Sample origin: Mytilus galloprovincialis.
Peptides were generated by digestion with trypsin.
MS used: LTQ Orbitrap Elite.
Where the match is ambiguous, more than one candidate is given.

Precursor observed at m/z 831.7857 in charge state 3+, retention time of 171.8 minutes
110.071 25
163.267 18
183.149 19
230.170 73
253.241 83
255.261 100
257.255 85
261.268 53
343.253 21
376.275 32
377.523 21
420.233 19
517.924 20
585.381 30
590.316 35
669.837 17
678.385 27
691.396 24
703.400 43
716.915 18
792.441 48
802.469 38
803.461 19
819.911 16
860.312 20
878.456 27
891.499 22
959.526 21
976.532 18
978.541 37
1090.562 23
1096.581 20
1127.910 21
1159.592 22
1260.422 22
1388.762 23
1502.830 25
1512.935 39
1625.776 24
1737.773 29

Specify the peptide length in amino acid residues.
A total of 18 residues.

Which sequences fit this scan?
[TMT6plex]-LSC[Carbamidomethyl]IVSSNSPIQSVTWEK[TMT6plex] (confidence 99%)

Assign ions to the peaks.
230.170 → cleaved tag
792.441 → y4
703.400 → b4
802.469 → b5
978.541 → y6
590.316 → b3
376.275 → y1
691.396 → y3
1090.562 → b8
1159.592 → b9-H2O
891.499 → y5
343.253 → b1
976.532 → b7

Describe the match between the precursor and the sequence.
The error is +0.1 ppm relative to the theoretical m/z of 831.7856.